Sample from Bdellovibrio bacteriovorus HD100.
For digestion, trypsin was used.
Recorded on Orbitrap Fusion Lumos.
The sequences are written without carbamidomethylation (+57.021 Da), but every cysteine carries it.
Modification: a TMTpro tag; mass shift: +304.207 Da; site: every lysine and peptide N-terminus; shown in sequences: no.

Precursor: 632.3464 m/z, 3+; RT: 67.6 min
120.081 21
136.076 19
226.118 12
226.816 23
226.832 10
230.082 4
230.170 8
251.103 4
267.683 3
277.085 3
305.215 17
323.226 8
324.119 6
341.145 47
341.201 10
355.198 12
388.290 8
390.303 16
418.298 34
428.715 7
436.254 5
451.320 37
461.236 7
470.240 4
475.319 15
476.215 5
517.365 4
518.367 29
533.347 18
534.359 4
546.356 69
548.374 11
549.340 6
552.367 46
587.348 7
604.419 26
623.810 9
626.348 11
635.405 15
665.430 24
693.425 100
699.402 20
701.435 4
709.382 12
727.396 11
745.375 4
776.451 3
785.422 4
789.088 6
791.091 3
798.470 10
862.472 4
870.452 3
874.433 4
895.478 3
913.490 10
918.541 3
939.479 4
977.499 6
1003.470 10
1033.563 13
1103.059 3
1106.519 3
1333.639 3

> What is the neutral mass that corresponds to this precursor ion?
1894.017 Da = 3 × (m/z − 1.00728).

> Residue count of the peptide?
It has 11 residues.

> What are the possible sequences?
LGAFPQDYM(ox)TK (very high, 99%)

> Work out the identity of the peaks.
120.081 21 immonium F
136.076 19 immonium Y
226.118 12 internal PQ
226.816 23 none
226.832 10 none
230.082 4 none
230.170 8 none
251.103 4 none
267.683 3 y(2)-18(2+)
277.085 3 none
305.215 17 intact tag
323.226 8 none
324.119 6 none
341.145 47 internal PQD
341.201 10 y(3)-18(2+)
355.198 12 none
388.290 8 none
390.303 16 a(1)
418.298 34 b(1)
428.715 7 none
436.254 5 none
451.320 37 y(1)
461.236 7 none
470.240 4 none
475.319 15 b(2)
476.215 5 none
517.365 4 none
518.367 29 a(3)
533.347 18 none
534.359 4 y(2)-18
546.356 69 b(3)
548.374 11 none
549.340 6 none
552.367 46 y(2)
587.348 7 none
604.419 26 none
623.810 9 none
626.348 11 none
635.405 15 y(3)-64
665.430 24 a(4)
693.425 100 b(4)
699.402 20 y(3)
701.435 4 none
709.382 12 none
727.396 11 none
745.375 4 none
776.451 3 none
785.422 4 none
789.088 6 none
791.091 3 none
798.470 10 y(4)-64
862.472 4 y(4)
870.452 3 none
874.433 4 none
895.478 3 none
913.490 10 y(5)-64
918.541 3 b(6)
939.479 4 none
977.499 6 y(5)
1003.470 10 none
1033.563 13 b(7)
1103.059 3 none
1106.519 3 none
1333.639 3 none

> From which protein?
Putative regulator for granula-associated protein (Bd0223, Q6MR75), residues 105 to 115.

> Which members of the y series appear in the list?
y1, y2, y3, y4 and y5.

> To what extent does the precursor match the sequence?
Theoretical m/z = 632.3458, thus error = +1.0 ppm.